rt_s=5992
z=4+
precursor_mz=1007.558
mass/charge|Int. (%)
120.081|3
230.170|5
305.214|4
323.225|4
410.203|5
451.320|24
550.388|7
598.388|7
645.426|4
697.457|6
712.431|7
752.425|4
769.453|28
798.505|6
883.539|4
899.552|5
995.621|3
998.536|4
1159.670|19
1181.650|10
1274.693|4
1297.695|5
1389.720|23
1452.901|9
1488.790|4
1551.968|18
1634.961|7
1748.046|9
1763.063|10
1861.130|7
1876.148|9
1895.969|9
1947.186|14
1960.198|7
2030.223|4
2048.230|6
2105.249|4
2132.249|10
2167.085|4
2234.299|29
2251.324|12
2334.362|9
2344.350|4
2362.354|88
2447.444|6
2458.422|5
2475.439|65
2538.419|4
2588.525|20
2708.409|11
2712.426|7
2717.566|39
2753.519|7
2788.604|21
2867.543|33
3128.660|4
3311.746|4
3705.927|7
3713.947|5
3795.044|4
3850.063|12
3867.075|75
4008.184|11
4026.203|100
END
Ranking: unidentified
Precursor neutral mass: 4026.203 Da

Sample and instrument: The origin of the sample is Rattus norvegicus. Sample details: material: hippocampus; time: aged (70 weeks old at start); tmt mix: ethanol gavage and water gavage rats; fraction: 2. Digest: trypsin. Source instrument: Q Exactive HF.